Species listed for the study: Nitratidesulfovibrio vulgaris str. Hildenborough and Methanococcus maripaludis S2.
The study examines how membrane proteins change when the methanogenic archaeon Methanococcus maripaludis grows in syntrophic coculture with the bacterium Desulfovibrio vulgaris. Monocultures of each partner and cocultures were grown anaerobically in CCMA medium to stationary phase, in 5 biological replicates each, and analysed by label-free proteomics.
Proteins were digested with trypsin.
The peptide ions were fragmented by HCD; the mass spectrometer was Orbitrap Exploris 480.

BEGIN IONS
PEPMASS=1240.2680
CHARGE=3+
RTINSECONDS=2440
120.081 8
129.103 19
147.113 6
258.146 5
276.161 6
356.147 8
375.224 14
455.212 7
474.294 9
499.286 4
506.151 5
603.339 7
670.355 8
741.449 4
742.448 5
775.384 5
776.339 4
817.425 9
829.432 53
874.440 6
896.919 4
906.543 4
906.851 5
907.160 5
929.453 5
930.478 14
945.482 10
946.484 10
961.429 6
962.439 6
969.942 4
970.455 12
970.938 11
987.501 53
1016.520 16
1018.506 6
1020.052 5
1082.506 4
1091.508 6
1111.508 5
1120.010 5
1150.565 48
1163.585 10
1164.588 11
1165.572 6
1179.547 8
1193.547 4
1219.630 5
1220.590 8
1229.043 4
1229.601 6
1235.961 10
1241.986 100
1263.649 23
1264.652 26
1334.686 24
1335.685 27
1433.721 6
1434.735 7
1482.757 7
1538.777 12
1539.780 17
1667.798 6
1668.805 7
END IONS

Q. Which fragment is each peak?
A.
829.432 y7+
987.501 y9+
1150.565 y10+
1335.685 y12+ 13C
1264.652 y11+ 13C
1334.686 y12+
1263.649 y11+
129.103 y1-H2O+
1539.780 y14+ 13C
1016.520 b11+
375.224 y3+
930.478 y8+
1538.777 y14+
1164.588 b12+ 13C
1163.585 b12+
946.484 b10+ 13C
945.482 b10+
474.294 y4+
817.425 b8+
120.081 imm. F
356.147 internal PEE
670.355 b7+
455.212 internal PEEV
1434.735 b15+ 13C
603.339 y5+
874.440 b9+
147.113 y1+
1433.721 b15+
961.429 b19-NH3++
258.146 y2-H2O+
499.286 b5+
969.942 b19++

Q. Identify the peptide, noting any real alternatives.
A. AGLKEGNFGAAFGNVDENM(ox)LEGFALYGTPEEVVEK (confident)

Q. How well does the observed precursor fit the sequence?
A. The computed m/z is 1240.2576; the error is therefore +8.4 ppm.